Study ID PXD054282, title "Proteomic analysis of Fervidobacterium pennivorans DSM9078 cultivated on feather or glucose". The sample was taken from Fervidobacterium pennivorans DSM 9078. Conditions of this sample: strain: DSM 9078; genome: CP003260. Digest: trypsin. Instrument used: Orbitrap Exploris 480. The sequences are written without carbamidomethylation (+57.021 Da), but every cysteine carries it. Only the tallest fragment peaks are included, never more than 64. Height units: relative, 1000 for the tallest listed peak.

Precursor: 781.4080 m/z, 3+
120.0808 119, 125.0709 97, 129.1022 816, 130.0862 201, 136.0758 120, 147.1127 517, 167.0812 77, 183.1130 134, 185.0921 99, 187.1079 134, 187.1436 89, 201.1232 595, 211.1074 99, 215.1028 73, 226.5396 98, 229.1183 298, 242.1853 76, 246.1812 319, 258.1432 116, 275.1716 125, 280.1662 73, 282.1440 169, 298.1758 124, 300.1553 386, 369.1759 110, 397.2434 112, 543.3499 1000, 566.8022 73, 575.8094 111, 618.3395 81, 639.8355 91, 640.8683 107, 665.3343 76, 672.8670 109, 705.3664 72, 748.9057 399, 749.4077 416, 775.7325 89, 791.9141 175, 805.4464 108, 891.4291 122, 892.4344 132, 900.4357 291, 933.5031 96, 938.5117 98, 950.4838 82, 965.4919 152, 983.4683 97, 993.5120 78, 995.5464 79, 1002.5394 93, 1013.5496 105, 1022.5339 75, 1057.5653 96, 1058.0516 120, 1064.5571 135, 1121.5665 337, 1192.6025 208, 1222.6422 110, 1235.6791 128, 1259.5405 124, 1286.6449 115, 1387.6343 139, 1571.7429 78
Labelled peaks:
mz,ion
147.1127,y1+ +K
246.1812,y2+ +V
543.3499,y5+ +PSI
805.4464,y7+ +FD
933.5031,y8+ +Q
1121.5665,y10+ +GM
1192.6025,y11+ +A
665.3343,y12++ +H
965.4919,y17++
705.3664,y19+++ +AL
229.1183,b2+ +EV
300.1553,b3+ +A
1013.5496,b9+
575.8094,b10++ +H
639.8355,b12++ +AG
900.4357,b16++
129.1022,y1-H2O+
130.0862,y1-NH3+
892.4344,y16-H2O++
211.1074,b2-H2O+
282.1440,b3-H2O+
995.5464,b9-H2O+
566.8022,b10-H2O++
891.4291,b16-H2O++
983.4683,b18-H2O++
201.1232,a2+
775.7325,prec-NH3+++
167.0812,PS-H2O internal
185.0921,PS internal
242.1853,LK internal
258.1432,KE internal
280.1662,PSI-H2O internal
298.1758,PSI internal
397.2434,PSIV internal
120.0808,imm F
Best candidate: EVALKELTEHAGMQFDPSIVK, probability 0.99
Calculated mass: 2341.1988 Da
Share of listed intensity explained: 67%
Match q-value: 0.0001
From protein: Domain HDIG-containing protein (Ferpe_1607, H9UDS3)
Species: Fervidobacterium pennivorans
Precursor neutral mass: 2341.202 Da